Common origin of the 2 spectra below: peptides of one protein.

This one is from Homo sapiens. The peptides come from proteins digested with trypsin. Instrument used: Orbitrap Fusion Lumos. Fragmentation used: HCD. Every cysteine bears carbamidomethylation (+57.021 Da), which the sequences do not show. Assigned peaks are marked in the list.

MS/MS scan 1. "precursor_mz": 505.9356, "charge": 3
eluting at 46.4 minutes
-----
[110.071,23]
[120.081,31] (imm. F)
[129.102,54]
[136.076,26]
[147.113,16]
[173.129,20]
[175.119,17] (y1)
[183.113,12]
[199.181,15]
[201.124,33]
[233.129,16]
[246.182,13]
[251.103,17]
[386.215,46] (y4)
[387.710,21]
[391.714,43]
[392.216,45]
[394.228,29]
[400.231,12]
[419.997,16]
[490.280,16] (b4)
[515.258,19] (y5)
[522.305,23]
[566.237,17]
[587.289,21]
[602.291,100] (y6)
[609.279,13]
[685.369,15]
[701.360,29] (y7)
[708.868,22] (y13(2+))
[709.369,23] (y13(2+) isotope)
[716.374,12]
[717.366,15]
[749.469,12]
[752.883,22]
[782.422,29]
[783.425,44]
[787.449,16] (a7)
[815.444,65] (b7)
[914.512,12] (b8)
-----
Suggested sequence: VSFRDPLVSEGGPR
Assignment confidence: high

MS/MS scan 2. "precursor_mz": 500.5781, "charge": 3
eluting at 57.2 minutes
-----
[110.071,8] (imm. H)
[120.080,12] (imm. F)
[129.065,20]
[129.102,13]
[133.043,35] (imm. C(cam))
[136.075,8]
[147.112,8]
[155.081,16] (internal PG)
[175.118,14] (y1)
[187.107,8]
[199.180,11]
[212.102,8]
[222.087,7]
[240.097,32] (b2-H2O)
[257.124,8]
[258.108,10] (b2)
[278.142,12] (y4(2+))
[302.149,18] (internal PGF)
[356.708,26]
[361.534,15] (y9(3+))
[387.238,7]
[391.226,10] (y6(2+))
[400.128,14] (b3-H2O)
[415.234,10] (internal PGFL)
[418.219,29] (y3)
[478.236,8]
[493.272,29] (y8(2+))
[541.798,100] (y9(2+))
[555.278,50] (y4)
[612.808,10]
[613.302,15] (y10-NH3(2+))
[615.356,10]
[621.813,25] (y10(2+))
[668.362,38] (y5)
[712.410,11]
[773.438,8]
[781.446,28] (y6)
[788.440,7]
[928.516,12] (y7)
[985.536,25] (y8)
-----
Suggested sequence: EQCPGFLLHGWR
Assignment confidence: high

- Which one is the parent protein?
  Prickle planar cell polarity protein 3 (PRICKLE3, O43900).

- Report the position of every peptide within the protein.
  EQCPGFLLHGWR (32-43), VSFRDPLVSEGGPR (474-487).

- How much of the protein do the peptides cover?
  26 of 615 residues; coverage 4%.